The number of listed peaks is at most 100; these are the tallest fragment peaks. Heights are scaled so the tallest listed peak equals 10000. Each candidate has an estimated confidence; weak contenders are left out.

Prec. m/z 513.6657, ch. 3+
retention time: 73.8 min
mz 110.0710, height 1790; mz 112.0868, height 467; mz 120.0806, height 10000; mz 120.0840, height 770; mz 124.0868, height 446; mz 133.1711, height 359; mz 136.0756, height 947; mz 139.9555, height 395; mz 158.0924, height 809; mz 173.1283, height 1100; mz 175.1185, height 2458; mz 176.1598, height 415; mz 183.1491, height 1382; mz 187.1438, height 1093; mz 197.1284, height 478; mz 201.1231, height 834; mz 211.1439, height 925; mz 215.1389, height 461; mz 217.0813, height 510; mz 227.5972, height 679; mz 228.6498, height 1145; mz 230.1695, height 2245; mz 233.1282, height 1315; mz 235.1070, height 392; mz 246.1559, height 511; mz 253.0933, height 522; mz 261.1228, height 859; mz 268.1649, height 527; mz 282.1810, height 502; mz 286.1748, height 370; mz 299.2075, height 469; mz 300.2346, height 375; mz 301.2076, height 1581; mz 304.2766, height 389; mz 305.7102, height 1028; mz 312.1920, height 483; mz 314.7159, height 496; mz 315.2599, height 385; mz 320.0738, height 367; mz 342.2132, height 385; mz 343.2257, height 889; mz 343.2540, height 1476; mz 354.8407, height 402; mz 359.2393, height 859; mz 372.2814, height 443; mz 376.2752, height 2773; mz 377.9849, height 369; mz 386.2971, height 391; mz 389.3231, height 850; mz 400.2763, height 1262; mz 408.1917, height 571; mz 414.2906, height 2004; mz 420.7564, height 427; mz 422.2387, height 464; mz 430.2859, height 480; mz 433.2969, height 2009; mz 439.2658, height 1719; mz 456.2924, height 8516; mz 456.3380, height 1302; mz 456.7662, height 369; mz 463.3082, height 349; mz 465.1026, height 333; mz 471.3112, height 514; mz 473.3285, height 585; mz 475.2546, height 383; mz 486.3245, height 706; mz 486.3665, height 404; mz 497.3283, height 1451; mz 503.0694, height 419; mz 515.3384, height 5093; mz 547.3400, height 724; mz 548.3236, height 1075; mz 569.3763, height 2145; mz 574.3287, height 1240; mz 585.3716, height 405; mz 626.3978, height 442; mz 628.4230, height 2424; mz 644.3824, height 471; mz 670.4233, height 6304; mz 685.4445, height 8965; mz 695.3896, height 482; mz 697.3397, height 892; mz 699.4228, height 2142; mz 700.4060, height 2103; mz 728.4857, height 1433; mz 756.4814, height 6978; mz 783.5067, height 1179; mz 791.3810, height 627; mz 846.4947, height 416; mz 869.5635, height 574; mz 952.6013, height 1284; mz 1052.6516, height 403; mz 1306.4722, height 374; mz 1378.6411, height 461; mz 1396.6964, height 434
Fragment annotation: 112.0868 [R-NH3 immonium], 158.0924 [y1-NH3], 175.1185 [y1], 183.1491 [internal LP-CO], 187.1438 [internal LT-CO], 197.1284 [internal LT-H2O], 211.1439 [internal LP], 215.1389 [internal LT], 228.6498 [y4++], 230.1695 [whole tag], 246.1559 [y2], 268.1649 [internal ALT-H2O], 282.1810 [internal PLA], 286.1748 [internal ALT], 301.2076 [b1], 312.1920 [internal TLP], 342.2132 [y3-NH3], 359.2393 [y3], 386.2971 [a2], 414.2906 [b2], 439.2658 [y4-NH3], 456.2924 [y4], 497.3283 [b3-H2O], 515.3384 [b3], 569.3763 [y5], 628.4230 [b4], 670.4233 [y6], 685.4445 [b5], 728.4857 [a6], 756.4814 [b6], 783.5067 [y7], 869.5635 [b7], 952.6013 [b8-H2O]
Peptide candidates:
* [+229.1629]-ALTLGALTLPLAR | almost certain
Modified residues: a TMT 6/10/11-plex tag on the N-terminus; Chemical formula: C68[13C]4H128N17[15N]O18; Precursor error: -0.4 ppm; Share of listed intensity explained: 55%; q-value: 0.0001; Source protein: Extended synaptotagmin-1 (Esyt1, Q3U7R1); Location: 541-553; Species: Mus musculus; Observed mass: 1537.975 Da; Residues whose order the peaks leave open: none

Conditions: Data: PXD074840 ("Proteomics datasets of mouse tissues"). The sample comes from Mus musculus. The peptides result from digestion with trypsin. Data were collected with HCD fragmentation on Orbitrap Exploris 240.